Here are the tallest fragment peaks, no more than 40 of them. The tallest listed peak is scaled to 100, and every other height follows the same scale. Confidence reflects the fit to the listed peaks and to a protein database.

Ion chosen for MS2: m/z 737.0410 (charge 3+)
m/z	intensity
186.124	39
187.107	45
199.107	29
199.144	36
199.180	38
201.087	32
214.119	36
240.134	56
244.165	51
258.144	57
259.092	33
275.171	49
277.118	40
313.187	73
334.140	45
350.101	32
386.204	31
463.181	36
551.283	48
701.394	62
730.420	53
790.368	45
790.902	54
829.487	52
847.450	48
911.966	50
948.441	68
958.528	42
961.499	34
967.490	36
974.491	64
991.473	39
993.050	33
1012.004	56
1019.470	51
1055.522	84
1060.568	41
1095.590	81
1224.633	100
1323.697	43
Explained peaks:
m/z 730.420: y6
m/z 829.487: y7 +V
m/z 958.528: y8 +E
m/z 1095.590: y9 +H
m/z 1224.633: y10 +E
m/z 1323.697: y11 +V
m/z 790.902: y13^2 +EQ
m/z 847.450: y14^2 +L
m/z 911.966: y15^2 +E
m/z 1012.004: y17^2 +AE
m/z 1055.522: y18^2 +S
m/z 187.107: b2 +VS
m/z 258.144: b3 +A
m/z 240.134: b3-H2O
m/z 186.124: int. VN-CO
m/z 201.087: int. AE
m/z 214.119: int. VN
m/z 259.092: int. EE
Potential peptides:
#1 VSAEELEQVEHEVNAEIRK	very strong, 99%
PTMs: none
Molecular formula: C93H153N27O35
Matched intensity: 50%
Bond coverage: 12 of 18
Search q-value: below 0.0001
Protein match: Alanine--tRNA ligase (alaS, Q8KG04)
Position in protein: 609-627
Protein's organism: Chlorobaculum tepidum
Measured neutral mass: 2208.101 Da
Stretches of unproven order: E7-Q8, N14-K19

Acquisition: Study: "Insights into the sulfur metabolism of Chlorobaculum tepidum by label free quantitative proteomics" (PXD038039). The sample was taken from Chlorobaculum tepidum TLS. Sample conditions: material: whole cell lysate; time: 20 hours post incubation. The protein sample was treated with trypsin for digestion. Which fragmentation method? HCD.